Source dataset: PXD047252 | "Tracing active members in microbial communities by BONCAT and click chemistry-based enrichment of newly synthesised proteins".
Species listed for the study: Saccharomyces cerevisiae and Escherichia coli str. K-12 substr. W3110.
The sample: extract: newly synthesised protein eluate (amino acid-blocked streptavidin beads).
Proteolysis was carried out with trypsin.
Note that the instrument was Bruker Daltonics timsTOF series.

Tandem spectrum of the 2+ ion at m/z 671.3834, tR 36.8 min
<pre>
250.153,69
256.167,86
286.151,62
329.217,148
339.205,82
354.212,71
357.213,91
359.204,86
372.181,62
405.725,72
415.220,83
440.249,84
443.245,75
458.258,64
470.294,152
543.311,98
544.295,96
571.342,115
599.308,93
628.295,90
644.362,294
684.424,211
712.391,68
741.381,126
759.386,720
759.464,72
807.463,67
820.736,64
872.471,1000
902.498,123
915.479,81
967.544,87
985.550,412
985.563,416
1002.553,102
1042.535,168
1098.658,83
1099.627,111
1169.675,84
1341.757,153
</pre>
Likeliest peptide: TAAILLDTKGPEI
Reliability: 0.99
Chemical formula: C60H104N14O20 | Calculated mass: 1340.7551 Da | Error: -2.1 ppm | Share of listed intensity explained: 61% | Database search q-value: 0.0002 | Species: Escherichia coli | Order taken from the database: T1-A2, G10-I13
Peak annotations:
  415.220 y4
  543.311 y5
  644.362 y6
  759.386 y7
  872.471 y8
  985.563 y9
  1098.658 y10
  1169.675 y11
  357.213 b4
  470.294 b5
  741.381 y7-H2O
  339.205 b4-H2O
  967.544 b10-NH3
  329.217 a4
  1341.757 parent
  256.167 int. AAI
  458.258 int. LDTK